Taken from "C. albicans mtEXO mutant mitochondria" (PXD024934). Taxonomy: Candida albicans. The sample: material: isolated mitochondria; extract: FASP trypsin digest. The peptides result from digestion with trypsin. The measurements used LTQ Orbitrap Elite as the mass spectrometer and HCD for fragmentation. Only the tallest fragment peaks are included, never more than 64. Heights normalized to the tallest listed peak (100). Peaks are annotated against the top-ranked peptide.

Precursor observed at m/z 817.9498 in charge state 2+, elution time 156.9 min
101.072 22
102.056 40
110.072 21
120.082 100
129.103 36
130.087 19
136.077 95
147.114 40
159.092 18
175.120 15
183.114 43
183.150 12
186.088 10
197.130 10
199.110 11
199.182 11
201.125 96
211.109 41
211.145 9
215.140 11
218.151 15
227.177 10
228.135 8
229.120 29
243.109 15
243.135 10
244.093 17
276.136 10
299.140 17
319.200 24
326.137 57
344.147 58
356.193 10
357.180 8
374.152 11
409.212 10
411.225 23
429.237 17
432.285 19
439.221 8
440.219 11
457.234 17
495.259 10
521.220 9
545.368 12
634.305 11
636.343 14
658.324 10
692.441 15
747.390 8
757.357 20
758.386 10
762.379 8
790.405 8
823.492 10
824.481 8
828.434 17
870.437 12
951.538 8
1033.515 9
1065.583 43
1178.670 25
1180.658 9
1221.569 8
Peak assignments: 147.11 [y1 +K], 218.15 [y2 +A], 319.20 [y3 +T], 432.29 [y4 +L], 545.37 [y5 +L], 692.44 [y6 +F], 951.54 [y8 +QM], 1065.58 [y9 +N], 1178.67 [y10 +I], 229.12 [b2 +EV], 344.15 [b3 +D], 457.23 [b4 +I], 129.10 [y1-H2O], 130.09 [y1-NH3], 211.11 [b2-H2O], 326.14 [b3-H2O], 439.22 [b4-H2O], 102.06 [a1], 201.13 [a2], 429.24 [a4], 197.13 [int LT-H2O], 199.18 [int II-CO], 215.14 [int LT], 227.18 [int II], 228.14 [int IN], 243.11 [int NQ], 356.19 [int INQ], 374.15 [int NQM], 521.22 [int NQMF], 101.07 [imm. Q], 120.08 [imm. F]
Top candidate: EVDIINQMFLLTAK
Confidence: very strong, 99%
Modifications: none
Elemental formula: C74H123N17O22S
Error: +6.2 ppm
Matched intensity: 62%
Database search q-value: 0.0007
From protein: Obg-like ATPase 1 (YBN5, A0A1D8PDE8)
Protein's organism: Candida albicans
Stretches of unproven order: E1-V2, Q7-M8